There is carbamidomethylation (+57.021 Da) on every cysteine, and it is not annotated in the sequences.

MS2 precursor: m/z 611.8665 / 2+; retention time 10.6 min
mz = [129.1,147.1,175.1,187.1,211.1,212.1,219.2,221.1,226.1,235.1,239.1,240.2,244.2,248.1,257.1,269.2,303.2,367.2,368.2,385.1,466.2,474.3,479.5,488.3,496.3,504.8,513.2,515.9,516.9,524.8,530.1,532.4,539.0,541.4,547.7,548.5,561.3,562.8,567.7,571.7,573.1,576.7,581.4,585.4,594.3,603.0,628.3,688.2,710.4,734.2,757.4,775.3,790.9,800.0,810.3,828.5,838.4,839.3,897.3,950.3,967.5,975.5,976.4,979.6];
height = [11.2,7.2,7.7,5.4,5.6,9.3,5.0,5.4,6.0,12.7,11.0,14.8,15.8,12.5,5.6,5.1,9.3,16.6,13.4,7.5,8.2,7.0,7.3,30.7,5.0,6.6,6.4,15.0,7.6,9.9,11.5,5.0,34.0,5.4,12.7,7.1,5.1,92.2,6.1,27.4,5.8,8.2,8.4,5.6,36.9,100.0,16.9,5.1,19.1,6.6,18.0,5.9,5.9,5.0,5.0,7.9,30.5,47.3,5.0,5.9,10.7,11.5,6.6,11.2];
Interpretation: RVLVLEQHTK
Reliability: near certain
Other contenders: -
Mods: none; Molecular formula: C54H95N17O15; Theoretical neutral mass: 1221.7194 Da; Precursor error: -0.7 ppm; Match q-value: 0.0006; From protein: All-trans-retinol 13,14-reductase (RETSAT, Q6NUM9); Position in protein: 92-101; Species: Homo sapiens
Ion assignments:
603.0,p-H2O++
539.0,b9++
488.3,b8++
838.4,b7
710.4,b6
367.2,y3-H2O
248.1,y2
975.5,b8
129.1,a1 or y1-H2O
239.1,b2-NH3
967.5,y8
524.8,y9-H2O++
581.4,b5
385.1,y3
147.1,y1
976.4,b8 isotope
513.2,y4

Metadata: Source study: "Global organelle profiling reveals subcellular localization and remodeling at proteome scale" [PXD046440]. Organisms in this study: Homo sapiens and Human coronavirus OC43. Protease used: trypsin. Which instrument and fragmentation? Orbitrap Fusion Lumos and HCD. Fragments were measured at unit resolution, so match them within 0.5 m/z.